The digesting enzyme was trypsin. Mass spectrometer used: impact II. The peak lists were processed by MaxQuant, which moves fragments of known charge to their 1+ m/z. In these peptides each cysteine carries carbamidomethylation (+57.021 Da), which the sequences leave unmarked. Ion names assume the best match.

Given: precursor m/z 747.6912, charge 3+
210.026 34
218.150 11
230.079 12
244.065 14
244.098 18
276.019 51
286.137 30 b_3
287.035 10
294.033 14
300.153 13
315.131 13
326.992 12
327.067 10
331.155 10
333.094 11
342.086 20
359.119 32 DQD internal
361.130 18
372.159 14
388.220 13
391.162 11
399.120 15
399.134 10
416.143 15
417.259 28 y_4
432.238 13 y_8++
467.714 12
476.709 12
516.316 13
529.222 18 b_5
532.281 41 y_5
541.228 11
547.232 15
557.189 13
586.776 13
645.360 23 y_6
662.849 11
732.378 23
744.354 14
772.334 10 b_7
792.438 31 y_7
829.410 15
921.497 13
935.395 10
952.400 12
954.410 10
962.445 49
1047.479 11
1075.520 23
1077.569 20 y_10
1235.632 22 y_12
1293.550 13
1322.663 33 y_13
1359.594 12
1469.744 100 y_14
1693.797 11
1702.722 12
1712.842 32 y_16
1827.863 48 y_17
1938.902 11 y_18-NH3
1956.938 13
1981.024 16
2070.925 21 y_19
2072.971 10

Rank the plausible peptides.
AVDQDGWFSTGDVAFIDGKGR (confidence 0.99)

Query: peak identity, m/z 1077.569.
m/z 1077.569 represents y_10, namely the last 10 residues (DVAFIDGKGR), charge 1+.

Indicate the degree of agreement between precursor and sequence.
By calculation the m/z is 747.6905, which means an error of +0.9 ppm.

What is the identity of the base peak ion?
Ion: y_14. m/z: 1469.744. Corresponds to the last 14 residues (FSTGDVAFIDGKGR), charge 1+.

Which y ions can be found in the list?
y4, y5, y6, y7, y8, y10, y12, y13, y14, y16, y17 and y19.